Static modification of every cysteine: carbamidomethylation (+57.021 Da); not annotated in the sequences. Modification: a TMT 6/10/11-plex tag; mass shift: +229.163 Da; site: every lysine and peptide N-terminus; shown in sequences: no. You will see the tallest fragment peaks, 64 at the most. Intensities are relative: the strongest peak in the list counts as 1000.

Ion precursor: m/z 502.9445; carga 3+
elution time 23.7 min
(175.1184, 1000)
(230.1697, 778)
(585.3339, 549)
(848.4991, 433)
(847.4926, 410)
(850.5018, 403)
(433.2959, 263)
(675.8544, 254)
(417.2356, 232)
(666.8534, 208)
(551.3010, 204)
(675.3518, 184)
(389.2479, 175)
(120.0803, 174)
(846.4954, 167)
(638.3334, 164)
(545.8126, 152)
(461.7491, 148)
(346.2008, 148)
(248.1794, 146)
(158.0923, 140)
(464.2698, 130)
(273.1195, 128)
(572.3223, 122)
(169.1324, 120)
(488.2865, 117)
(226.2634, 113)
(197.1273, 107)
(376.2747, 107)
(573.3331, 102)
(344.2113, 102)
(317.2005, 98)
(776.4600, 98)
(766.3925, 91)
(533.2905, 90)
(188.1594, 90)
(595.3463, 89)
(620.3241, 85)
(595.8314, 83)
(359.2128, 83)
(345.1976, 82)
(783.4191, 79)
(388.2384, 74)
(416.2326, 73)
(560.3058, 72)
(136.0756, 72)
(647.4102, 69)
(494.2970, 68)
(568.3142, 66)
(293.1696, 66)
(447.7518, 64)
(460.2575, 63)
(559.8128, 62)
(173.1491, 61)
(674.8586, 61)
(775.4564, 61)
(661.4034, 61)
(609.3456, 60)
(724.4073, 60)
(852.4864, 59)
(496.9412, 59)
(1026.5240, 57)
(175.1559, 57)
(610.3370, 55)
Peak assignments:
175.1184: y1
488.2865: y4
585.3339: y5
293.1696: y5++
317.2005: b1
464.2698: b2
551.3010: b3
638.3334: b4
766.3925: b5
461.7491: b6++
559.8128: b8++
609.3456: b9++
666.8534: b10++
158.0923: y1-NH3
273.1195: y2-NH3
568.3142: y5-NH3
724.4073: y6-NH3
1026.5240: y9-NH3
533.2905: b3-H2O
620.3241: b4-H2O
610.3370: a4
496.9412: precursor-H2O+++
120.0803: imm. F
230.1697: intact tag
Peptide: SFSSQRPVVDR
Conf.: near certain
Other contenders: none in contention
Calculated monoisotopic mass: 1505.8153 Da; Precursor error: -2.4 ppm; Bond coverage: 10 of 10; Species: Homo sapiens; Residues the ladder does not order: none

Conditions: Sample source (organism): Homo sapiens. Conditions of this sample: strain: SaOS-2; material: osteosarcoma cells; tmt mix: MST4 overexpression and empty vector control, three replicates each. Digestion was done with trypsin. Measured on Orbitrap Fusion (HCD).